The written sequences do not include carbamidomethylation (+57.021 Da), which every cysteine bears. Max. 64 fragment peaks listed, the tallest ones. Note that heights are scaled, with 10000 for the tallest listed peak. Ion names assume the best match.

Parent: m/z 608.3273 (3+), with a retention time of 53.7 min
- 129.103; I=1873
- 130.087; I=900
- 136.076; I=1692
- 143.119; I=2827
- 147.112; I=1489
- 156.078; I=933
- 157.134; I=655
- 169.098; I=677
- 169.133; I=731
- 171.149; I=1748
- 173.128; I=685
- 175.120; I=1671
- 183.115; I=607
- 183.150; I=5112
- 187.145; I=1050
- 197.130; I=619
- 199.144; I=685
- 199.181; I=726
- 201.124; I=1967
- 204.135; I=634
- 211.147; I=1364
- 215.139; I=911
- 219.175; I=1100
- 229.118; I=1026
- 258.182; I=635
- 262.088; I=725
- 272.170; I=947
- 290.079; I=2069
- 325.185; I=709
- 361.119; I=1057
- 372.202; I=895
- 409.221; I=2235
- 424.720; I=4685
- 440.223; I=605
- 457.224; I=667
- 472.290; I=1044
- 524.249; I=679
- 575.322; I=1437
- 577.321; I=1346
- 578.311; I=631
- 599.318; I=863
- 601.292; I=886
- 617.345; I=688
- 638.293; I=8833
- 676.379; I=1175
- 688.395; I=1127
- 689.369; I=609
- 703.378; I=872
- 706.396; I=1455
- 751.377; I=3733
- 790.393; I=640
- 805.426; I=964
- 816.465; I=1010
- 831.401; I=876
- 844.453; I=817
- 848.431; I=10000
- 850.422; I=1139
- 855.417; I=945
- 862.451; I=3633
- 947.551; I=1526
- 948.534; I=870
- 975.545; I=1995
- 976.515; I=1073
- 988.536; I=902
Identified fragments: 175.12 is y1 +R, 409.22 is y3 +FS, 524.25 is y4 +D, 638.29 is y5 +N, 751.38 is y6 +I, 848.43 is y7 +P, 424.72 is y7^2, 577.32 is b4, 676.38 is b5 +V, 805.43 is b6 +E, 862.45 is b7 +G, 975.55 is b8 +L, 831.40 is y7-NH3, 183.15 is internal-LP-CO, 201.12 is internal-VE-CO, 211.15 is internal-LP, 229.12 is internal-VE
Suggested sequence: TWK[Methyl]FVEGLPINDFSR
ID confidence: good, 85%
Theoretical neutral mass: 1821.9414 Da; Precursor error: +10.2 ppm; Intensity explained: 52%; Bond coverage: 10 of 14; Protein match: Malate dehydrogenase, cytoplasmic (MDH1, P40925); Position in protein: 296-310; Taxon: Homo sapiens; Neutral mass: 1821.960 Da; Residues the ladder does not order: T1-F4, F13-S14

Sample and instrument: The material is from Homo sapiens. Digestion: trypsin. Fragmentation by HCD; spectra measured on Q Exactive HF.